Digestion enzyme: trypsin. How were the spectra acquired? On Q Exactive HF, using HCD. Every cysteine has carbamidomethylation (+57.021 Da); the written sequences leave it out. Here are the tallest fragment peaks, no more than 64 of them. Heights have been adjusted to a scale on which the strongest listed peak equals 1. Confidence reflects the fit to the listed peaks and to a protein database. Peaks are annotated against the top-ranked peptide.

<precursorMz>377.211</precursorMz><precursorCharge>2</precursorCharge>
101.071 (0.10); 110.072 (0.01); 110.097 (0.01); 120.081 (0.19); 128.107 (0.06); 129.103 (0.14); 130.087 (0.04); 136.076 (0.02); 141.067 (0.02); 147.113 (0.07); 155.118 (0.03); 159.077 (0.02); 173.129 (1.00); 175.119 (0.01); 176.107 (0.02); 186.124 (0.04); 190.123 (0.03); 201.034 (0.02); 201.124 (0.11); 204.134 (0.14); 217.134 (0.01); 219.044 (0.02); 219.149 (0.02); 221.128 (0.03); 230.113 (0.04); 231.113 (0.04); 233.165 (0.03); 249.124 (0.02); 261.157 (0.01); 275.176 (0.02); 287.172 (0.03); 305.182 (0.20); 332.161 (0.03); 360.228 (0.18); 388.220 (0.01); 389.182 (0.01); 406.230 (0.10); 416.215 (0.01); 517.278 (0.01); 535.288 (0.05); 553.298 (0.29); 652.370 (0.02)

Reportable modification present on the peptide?
The answer is no.

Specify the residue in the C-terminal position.
Lysine, symbol K.

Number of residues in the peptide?
It has 7 residues.

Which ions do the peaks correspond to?
- Imm-F, 120.081
- y1-18, 129.103
- y1-17, 130.087
- int TG-18, 141.067
- y1, 147.113
- int TG, 159.077
- a2, 173.129
- y2-18, 186.124
- b2, 201.124
- y2, 204.134
- int FT-28, 221.128
- int FT-18, 231.113
- int FT, 249.124
- y3-18, 287.172
- y3, 305.182
- y4-18, 388.220
- y4, 406.230
- y5-18, 535.288
- y5, 553.298
- y6, 652.370

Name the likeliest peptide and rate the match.
TVFTTGK
Confidence: almost certain, 99%
Close rivals: none close

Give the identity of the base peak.
You are looking at a2 at m/z 173.129, which corresponds to the first 2 residues (TV), charge 1+, minus CO.

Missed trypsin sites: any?
No site was missed.

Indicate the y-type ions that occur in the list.
y1, y2, y3, y4, y5 and y6.